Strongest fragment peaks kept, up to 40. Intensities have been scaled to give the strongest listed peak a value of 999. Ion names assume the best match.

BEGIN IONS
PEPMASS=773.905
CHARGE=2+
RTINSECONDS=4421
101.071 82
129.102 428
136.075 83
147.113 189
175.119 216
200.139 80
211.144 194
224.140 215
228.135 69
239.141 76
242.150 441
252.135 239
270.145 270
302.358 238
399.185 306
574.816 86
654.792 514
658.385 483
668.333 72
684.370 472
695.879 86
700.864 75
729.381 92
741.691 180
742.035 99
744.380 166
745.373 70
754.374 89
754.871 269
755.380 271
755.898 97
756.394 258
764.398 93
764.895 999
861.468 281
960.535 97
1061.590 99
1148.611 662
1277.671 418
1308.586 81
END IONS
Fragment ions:
- imm(Q), 101.071
- y(1)-H2O, 129.102
- y(1), 147.113
- a(2), 242.150
- b(2)-H2O, 252.135
- b(2), 270.145
- b(3), 399.185
- y(10)++, 574.816
- b(6)-H2O, 668.333
- y(12)++, 695.879
- precursor-H2O++, 764.895
- y(7), 861.468
- y(8), 960.535
- y(9), 1061.590
- y(10), 1148.611
- y(11), 1277.671
Best match: [Acetyl]-NLESTVSQIEKEK, 90%
PTMs: acetylation on the N-terminus; Elemental formula: C65H111N17O26; Monoisotopic mass: 1545.7886 Da; Intensity explained: 51%; Protein's organism: Homo sapiens; Neutral mass: 1545.795 Da

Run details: Taxon: Homo sapiens. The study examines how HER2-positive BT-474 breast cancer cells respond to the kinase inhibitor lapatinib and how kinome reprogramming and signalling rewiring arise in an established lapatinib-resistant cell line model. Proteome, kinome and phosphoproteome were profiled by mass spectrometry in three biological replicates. Enzymatic digestion was performed using trypsin. Fragment ions were generated by HCD.